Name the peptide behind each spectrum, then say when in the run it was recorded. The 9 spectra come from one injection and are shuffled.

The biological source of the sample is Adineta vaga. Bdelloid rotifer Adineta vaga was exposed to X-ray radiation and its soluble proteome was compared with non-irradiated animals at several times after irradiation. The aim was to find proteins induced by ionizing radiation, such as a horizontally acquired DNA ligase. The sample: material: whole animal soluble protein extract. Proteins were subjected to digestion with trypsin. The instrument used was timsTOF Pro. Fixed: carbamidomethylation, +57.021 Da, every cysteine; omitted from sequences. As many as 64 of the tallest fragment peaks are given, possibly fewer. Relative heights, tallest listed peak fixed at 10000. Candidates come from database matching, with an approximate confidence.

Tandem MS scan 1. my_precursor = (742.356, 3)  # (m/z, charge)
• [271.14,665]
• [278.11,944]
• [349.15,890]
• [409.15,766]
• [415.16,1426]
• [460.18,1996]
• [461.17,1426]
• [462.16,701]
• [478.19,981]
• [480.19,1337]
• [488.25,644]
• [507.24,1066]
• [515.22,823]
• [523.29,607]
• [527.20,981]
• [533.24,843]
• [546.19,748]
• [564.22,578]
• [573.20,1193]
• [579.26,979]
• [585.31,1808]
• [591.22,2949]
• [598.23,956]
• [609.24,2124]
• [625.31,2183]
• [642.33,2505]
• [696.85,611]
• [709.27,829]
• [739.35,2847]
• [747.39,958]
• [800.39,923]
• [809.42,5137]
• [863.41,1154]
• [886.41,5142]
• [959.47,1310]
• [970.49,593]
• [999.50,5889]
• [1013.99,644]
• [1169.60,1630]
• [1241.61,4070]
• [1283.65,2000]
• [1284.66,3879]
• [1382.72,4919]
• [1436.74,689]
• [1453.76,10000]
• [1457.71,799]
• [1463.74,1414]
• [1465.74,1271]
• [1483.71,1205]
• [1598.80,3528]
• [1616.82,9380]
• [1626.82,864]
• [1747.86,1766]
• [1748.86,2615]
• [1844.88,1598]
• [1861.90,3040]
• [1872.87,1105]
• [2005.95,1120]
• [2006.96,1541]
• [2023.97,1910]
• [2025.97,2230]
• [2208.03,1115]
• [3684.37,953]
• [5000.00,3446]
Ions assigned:
- 278.11: int(YN)
- 349.15: int(AYN)
- 409.15: int(YNM)
- 460.18: b4-H2O
- 461.17: b4-NH3
- 478.19: b4
- 480.19: int(AYNM)
- 488.25: y4
- 585.31: y10 2+
- 591.22: b5-H2O
- 609.24: b5
- 625.31: y5
- 642.33: y11 2+
- 739.35: y6
- 800.39: y14-NH3 2+
- 886.41: y7
- 999.50: y8
- 1169.60: y10
- 1283.65: y11
- 1382.72: y12
- 1436.74: y13-NH3
- 1453.76: y13
- 1598.80: y14-H2O
- 1616.82: y14
- 1747.86: y15
- 1748.86: y15 M+1
- 1844.88: y16-NH3
- 1861.90: y16
- 2006.96: y17-H2O
Likeliest peptide: EAYNMYAVNGILFNHESPR
Certainty: almost certain
RT (min): 67.7

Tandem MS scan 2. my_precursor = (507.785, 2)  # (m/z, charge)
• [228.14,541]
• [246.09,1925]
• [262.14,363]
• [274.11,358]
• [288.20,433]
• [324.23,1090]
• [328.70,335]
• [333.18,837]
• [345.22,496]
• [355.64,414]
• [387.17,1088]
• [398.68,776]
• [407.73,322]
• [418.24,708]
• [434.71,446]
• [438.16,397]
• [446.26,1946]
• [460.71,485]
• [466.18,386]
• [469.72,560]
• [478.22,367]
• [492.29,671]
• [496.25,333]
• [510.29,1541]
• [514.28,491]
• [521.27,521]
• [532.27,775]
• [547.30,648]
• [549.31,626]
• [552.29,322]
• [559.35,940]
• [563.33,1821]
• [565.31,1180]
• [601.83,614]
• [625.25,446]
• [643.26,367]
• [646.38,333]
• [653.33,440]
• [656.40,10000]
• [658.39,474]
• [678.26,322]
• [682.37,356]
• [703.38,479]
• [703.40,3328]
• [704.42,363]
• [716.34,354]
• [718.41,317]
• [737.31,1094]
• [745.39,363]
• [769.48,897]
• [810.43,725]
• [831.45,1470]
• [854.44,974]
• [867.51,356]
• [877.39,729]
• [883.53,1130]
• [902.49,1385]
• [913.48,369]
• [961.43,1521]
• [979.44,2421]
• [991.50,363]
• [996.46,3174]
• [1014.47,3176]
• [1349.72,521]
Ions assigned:
- 246.09: b2
- 262.14: y2
- 324.23: int(IPL)
- 328.70: y6 2+
- 333.18: y3
- 446.26: y4
- 510.29: int(PLLAD)
- 552.29: b5-NH3
- 559.35: y5
- 656.40: y6
- 769.48: y7
- 883.53: y8
Likeliest peptide: MNIPLLADK
Certainty: almost certain
RT (min): 58.6

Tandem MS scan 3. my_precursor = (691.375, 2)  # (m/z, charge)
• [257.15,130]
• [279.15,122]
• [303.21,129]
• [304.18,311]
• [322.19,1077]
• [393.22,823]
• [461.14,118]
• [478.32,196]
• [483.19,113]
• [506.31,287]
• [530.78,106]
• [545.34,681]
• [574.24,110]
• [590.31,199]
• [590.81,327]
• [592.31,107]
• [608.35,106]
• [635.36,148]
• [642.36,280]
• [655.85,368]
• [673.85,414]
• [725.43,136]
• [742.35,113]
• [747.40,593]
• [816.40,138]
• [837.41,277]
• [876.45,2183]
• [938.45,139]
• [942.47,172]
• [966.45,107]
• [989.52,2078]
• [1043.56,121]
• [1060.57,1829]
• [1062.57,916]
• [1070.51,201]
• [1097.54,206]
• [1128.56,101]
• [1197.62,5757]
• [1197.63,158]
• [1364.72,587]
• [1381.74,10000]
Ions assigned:
- 303.21: y2
- 304.18: b3-H2O
- 322.19: b3
- 393.22: b4
- 478.32: a5
- 506.31: b5
- 545.34: y4
- 590.31: y10-H2O 2+
- 642.36: y5-H2O
- 655.85: y11 2+
- 747.40: y6
- 837.41: b8
- 876.45: y7
- 938.45: a9
- 966.45: b9
- 989.52: y8
- 1060.57: y9
- 1197.62: y10
- 1381.74: prec
Likeliest peptide: ALHALESDELKR
Certainty: almost certain
RT (min): 20.6

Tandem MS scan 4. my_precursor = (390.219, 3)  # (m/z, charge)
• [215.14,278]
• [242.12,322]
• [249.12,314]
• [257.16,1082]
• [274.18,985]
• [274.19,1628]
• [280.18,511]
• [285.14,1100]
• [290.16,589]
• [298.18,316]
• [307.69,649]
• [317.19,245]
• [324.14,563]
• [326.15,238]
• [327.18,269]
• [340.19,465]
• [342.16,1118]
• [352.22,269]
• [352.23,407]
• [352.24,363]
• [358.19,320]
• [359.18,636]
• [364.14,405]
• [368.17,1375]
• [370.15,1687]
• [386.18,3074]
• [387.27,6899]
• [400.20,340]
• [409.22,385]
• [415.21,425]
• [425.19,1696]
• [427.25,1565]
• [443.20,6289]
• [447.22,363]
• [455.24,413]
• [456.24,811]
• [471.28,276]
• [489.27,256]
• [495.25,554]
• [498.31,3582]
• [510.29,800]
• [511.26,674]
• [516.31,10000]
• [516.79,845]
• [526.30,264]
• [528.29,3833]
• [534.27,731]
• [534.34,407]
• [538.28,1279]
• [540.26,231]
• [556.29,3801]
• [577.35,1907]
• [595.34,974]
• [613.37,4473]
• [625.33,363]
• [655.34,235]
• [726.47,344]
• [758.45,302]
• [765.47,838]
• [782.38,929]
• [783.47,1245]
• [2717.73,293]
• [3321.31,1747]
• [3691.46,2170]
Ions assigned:
- 249.12: b2
- 257.16: y2-NH3
- 274.19: y2
- 285.14: int(FH)
- 298.18: y5-H2O 2+
- 327.18: b6 2+
- 340.19: int(LPE)
- 342.16: int(FHG)
- 358.19: a3
- 368.17: b3-H2O
- 386.18: b3
- 387.27: y3
- 415.21: a4
- 425.19: b4-H2O
- 443.20: b4
- 455.24: int(FHGL)
- 498.31: y4-H2O
- 516.31: y4
- 528.29: a5
- 538.28: b5-H2O
- 556.29: b5
- 613.37: y5
- 765.47: y7-H2O
- 782.38: b7
- 783.47: y7
Likeliest peptide: TFHGLPELVR
Certainty: almost certain
RT (min): 44.0

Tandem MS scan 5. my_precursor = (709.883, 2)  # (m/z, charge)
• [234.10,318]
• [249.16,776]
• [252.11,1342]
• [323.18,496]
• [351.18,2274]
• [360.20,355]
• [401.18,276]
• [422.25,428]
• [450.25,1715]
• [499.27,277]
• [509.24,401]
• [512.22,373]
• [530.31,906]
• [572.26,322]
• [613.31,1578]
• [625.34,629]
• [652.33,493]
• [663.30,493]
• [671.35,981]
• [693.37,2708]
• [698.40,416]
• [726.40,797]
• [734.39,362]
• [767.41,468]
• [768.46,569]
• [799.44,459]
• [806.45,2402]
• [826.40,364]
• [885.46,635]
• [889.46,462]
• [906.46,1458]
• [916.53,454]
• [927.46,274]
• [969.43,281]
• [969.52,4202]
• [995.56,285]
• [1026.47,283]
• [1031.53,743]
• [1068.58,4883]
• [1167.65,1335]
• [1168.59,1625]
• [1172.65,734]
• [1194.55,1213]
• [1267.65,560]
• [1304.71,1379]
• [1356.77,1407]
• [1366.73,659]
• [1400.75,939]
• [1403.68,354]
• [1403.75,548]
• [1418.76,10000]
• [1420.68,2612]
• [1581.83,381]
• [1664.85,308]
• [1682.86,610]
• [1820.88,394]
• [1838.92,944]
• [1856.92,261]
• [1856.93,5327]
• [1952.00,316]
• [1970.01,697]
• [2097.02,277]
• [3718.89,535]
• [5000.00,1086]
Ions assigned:
- 234.10: b3-H2O
- 252.11: b3
- 323.18: a4
- 351.18: b4
- 360.20: y3
- 422.25: a5
- 450.25: b5
- 499.27: int(HVVY)
- 530.31: y5
- 613.31: b6
- 693.37: y6
- 698.40: a7
- 726.40: b7
- 806.45: y7
- 889.46: b8
- 969.52: y8
- 1068.58: y9
- 1167.65: y10
- 1304.71: y11
- 1418.76: prec
Likeliest peptide: GGHVVYIYGIGQR
Certainty: almost certain
RT (min): 38.1

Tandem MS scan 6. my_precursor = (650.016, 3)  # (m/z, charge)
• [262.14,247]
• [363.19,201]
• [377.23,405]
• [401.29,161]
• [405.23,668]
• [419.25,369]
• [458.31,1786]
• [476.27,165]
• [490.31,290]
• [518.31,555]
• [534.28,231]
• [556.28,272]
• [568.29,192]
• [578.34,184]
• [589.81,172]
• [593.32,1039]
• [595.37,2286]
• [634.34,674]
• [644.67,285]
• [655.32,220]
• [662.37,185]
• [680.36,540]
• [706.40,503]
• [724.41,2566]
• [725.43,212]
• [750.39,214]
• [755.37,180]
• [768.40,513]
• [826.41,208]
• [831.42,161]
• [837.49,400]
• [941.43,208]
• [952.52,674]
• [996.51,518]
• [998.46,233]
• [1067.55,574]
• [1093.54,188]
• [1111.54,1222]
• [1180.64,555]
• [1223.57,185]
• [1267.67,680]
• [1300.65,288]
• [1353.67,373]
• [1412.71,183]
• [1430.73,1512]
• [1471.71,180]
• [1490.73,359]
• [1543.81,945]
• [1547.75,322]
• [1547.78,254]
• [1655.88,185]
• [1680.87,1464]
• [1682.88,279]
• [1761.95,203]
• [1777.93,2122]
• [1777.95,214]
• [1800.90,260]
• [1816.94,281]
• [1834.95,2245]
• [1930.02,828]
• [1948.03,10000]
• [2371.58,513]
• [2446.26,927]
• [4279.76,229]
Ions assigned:
- 377.23: a4
- 401.29: y3
- 405.23: b4
- 419.25: y7 2+
- 458.31: y4
- 490.31: a5
- 518.31: b5
- 534.28: y9 2+
- 556.28: b10 2+
- 578.34: y5-NH3
- 593.32: y15 3+
- 595.37: y5
- 634.34: y11 2+
- 706.40: y6-H2O
- 724.41: y6
- 750.39: b7-H2O
- 768.40: b7
- 837.49: y7
- 952.52: y8
- 996.51: b9
- 1067.55: y9
- 1093.54: b10-H2O
- 1111.54: b10
- 1180.64: y10
- 1267.67: y11
- 1353.67: b12
- 1412.71: y12-H2O
- 1430.73: y12
- 1490.73: b13
- 1543.81: y13
- 1547.75: b14
- 1680.87: y14
- 1777.93: y15
- 1816.94: y16-H2O
- 1834.95: y16
- 1948.03: prec
Likeliest peptide: IGPHIYSLDDIEHGILR
Certainty: almost certain
RT (min): 73.3

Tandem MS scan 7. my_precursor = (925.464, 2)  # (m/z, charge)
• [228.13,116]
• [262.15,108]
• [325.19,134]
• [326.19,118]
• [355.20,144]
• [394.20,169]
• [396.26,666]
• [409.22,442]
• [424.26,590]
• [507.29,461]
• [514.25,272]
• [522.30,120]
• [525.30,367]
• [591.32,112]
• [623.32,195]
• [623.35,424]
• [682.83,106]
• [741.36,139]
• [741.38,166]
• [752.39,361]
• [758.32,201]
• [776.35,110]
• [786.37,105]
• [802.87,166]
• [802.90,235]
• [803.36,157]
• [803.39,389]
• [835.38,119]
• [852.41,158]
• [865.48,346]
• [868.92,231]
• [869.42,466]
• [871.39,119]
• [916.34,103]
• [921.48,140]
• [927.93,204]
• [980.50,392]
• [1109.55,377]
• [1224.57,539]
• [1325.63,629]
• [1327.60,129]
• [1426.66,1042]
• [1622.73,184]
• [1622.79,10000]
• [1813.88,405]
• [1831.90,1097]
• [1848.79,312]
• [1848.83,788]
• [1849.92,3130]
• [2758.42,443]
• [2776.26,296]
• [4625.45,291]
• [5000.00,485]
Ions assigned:
- 228.13: b2
- 262.15: y2
- 325.19: b3
- 396.26: a4
- 409.22: y3
- 424.26: b4
- 507.29: b5-H2O
- 514.25: int(PVTTD)
- 522.30: y4
- 525.30: b5
- 623.35: y5
- 741.38: b7
- 752.39: y6
- 802.90: y14-H2O 2+
- 803.39: y14-NH3 2+
- 852.41: b8-H2O
- 865.48: y7
- 868.92: y15 2+
- 869.42: y15 2+ M+1
- 980.50: y8
- 1109.55: y9
- 1224.57: y10
- 1325.63: y11
- 1426.66: y12
- 1622.79: y14
- 1849.92: prec
Likeliest peptide: LNPVTTDEDLETIFSR
Certainty: almost certain
RT (min): 78.1

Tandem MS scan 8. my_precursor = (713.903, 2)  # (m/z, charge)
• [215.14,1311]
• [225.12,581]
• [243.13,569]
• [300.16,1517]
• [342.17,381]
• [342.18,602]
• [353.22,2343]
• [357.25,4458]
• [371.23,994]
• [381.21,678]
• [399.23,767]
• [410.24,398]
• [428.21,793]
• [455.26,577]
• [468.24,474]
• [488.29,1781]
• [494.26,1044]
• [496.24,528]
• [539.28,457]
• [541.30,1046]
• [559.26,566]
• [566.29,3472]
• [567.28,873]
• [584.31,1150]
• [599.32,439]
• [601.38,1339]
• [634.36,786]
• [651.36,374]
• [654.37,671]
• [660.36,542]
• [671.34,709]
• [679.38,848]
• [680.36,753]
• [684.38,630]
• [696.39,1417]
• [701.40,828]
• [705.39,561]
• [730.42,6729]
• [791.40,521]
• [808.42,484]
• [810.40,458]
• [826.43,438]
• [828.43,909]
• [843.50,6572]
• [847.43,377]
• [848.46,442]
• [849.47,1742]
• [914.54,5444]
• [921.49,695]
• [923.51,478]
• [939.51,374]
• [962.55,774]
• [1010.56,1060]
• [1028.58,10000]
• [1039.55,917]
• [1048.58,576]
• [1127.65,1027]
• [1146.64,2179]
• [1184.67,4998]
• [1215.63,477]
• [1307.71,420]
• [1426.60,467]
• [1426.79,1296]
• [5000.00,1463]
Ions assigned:
- 215.14: a2
- 225.12: b2-H2O
- 243.13: b2
- 300.16: b3
- 342.18: int(GVNA)
- 357.25: y3
- 371.23: a4
- 381.21: b4-H2O
- 399.23: b4
- 428.21: int(NAIE)
- 488.29: y4
- 496.24: b5-NH3
- 566.29: b6-H2O
- 567.28: b6-NH3
- 584.31: b6
- 601.38: y5
- 679.38: b7-H2O
- 680.36: b7-NH3
- 705.39: prec-NH3 2+
- 730.42: y6
- 808.42: b8-H2O
- 826.43: b8
- 843.50: y7
- 914.54: y8
- 939.51: b9
- 1028.58: y9
- 1127.65: y10
- 1184.67: y11
- 1426.79: prec
Likeliest peptide: ELGVNAIELMPIK
Certainty: almost certain
RT (min): 78.5

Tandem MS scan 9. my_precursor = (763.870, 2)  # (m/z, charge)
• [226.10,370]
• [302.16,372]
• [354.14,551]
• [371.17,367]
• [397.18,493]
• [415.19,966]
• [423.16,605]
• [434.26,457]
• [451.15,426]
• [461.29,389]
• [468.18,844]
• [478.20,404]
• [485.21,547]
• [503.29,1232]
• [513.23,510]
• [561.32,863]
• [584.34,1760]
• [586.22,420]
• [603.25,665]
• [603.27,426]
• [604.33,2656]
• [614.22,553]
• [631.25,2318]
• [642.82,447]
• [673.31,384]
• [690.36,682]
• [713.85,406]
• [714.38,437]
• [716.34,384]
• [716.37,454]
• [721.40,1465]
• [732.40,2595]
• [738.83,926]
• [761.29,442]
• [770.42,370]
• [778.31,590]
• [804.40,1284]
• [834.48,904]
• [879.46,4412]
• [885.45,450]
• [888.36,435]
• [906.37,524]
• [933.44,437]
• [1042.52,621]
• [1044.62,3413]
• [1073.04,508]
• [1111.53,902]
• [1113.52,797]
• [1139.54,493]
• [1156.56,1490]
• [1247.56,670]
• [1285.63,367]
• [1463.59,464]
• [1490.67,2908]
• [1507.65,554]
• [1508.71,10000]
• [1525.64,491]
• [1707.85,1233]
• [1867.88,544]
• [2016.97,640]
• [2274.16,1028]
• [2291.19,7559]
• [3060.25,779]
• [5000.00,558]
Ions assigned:
- 354.14: b3-NH3
- 371.17: b3
- 468.18: b4-NH3
- 485.21: b4
- 503.29: y4
- 604.33: y5
- 631.25: b5-NH3
- 642.82: y10 2+
- 714.38: y6-H2O
- 732.40: y6
- 778.31: b6-NH3
- 879.46: y7
- 906.37: b7-NH3
- 1042.52: y8
- 1139.54: y9-NH3
- 1156.56: y9
Likeliest peptide: QNQNYFQTEVQK
Certainty: almost certain
Probable co-eluting peptide: RYIQENEQADPLIHPPDKK, 3+, precursor 764.40. Ions: b4 561.32, y5 584.34, b5 690.36, y6 721.40, b6 804.40, b7 933.44, y9 1044.62, b14 1707.85, b17 2016.97
RT (min): 29.9